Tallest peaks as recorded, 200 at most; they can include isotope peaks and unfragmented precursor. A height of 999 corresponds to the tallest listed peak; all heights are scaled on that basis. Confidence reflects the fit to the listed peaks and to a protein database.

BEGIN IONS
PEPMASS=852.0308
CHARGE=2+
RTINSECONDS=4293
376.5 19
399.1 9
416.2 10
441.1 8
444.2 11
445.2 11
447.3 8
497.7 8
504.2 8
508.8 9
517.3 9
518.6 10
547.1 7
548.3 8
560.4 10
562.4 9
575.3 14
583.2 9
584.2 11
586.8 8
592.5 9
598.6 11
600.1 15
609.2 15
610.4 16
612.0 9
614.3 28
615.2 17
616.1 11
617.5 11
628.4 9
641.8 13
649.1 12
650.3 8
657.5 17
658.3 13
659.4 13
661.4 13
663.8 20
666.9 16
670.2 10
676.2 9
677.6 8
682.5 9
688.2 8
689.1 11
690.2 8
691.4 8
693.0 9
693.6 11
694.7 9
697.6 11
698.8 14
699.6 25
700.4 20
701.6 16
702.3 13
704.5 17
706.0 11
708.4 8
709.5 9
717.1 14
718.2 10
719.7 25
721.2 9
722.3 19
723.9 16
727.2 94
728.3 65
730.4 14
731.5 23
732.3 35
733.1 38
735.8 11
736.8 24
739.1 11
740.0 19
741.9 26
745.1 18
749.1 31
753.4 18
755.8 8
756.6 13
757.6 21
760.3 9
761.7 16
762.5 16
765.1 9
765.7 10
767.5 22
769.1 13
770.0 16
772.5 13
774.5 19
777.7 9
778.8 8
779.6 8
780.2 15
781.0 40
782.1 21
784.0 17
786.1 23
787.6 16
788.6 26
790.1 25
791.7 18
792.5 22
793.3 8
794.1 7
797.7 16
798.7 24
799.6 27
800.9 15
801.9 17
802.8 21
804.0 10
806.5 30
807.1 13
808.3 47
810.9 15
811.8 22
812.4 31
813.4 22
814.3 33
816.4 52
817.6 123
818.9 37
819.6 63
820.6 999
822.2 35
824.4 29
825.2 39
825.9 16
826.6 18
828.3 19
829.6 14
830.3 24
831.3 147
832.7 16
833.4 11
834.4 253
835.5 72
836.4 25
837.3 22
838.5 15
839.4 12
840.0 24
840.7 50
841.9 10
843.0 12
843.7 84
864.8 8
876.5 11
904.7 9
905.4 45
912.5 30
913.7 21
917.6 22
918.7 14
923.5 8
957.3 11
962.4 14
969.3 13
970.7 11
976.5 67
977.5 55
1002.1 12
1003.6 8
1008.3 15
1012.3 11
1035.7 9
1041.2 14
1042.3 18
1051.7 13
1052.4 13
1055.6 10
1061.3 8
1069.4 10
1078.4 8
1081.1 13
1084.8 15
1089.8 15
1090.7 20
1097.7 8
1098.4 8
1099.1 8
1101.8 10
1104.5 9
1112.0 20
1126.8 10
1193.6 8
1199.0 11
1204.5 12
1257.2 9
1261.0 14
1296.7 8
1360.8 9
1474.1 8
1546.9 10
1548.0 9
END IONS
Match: [+229.1629]-TLK[+42.0106]IPAM[+15.9949]TIAK[+229.1629] - very likely, 90%
Chemical formula: C72[13C]8H141N15[15N]2O20S; Monoisotopic mass: 1702.0469 Da; Intensity explained: 8%; Cleavages seen: 4 of 10; Protein: 60 kDa heat shock protein, mitochondrial (HSPD1, P10809); Protein positions: 471-481; Taxon: Homo sapiens; Order not shown by the fragments: T1-K3, M7-K11
Matched peaks: 727.2 -> b4; 843.7 -> p-NH3++; 976.5 -> y7; 808.3 -> y5; 806.5 -> b5-H2O; 824.4 -> b5; 614.3 -> b3

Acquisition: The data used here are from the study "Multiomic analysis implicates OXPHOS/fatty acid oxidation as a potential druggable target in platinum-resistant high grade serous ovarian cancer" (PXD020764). Organism of origin: Homo sapiens. Experimental condition: material: cells; health: high grade serous ovarian cancer; extract: acetyl-lysine peptide enrichment (acetylome); multiplexed conditions: cell line pairs (platinum-sensitive and resistant), carboplatin 8 h, 24 h or vehicle, plus bridge channel. The peptides come from proteins digested with trypsin. Setup: Orbitrap Fusion, CID. Expect fragment mass errors of up to 0.5 m/z.